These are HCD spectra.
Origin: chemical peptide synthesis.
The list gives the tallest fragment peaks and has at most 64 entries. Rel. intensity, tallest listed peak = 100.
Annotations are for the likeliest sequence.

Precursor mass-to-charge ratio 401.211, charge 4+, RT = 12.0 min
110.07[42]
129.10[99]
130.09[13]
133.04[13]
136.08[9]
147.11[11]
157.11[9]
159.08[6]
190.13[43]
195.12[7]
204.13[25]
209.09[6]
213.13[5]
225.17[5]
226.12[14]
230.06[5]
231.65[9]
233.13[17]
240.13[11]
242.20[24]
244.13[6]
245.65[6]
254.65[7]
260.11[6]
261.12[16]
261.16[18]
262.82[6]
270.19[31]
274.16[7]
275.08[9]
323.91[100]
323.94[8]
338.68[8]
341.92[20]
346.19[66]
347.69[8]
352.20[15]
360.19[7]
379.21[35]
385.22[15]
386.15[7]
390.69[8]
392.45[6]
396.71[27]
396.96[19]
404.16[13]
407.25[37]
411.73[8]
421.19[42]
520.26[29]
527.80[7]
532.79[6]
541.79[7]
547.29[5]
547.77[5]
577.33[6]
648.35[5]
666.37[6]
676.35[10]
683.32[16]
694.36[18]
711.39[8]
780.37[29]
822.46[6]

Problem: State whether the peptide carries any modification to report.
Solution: The answer is yes: carbamidomethylation on C11.

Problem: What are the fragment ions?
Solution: 110.07 imm H, 129.10 y1-H2O, 130.09 y1-NH3, 133.04 imm C(cam), 136.08 imm Y, 147.11 y1, 159.08 internal-TG, 195.12 b3-H2O 2+, 204.13 b3 2+, 233.13 internal-PY-CO, 242.20 a2, 244.13 y2-NH3, 245.65 b4-H2O 2+, 254.65 b4 2+, 260.11 internal-VC[Carbamidomethyl], 261.12 internal-PY, 261.16 y2, 270.19 b2, 274.16 b5-H2O 2+, 275.08 internal-C[Carbamidomethyl]N, 338.68 b6-H2O 2+, 347.69 b6 2+, 352.20 internal-IHT, 360.19 internal-PYV, 390.69 y6 2+, 396.71 p-H2O 4+, 396.96 p-NH3 4+, 404.16 y3-NH3, 407.25 b3, 411.73 b7 2+, 421.19 y3, 520.26 y4, 532.79 b9-H2O 2+, 541.79 b9 2+, 547.77 y9 2+, 676.35 b6-H2O, 683.32 y5, 694.36 b6, 780.37 y6, 822.46 b7

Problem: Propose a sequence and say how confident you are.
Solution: RIHTGEKPYVC[Carbamidomethyl]NK (99%)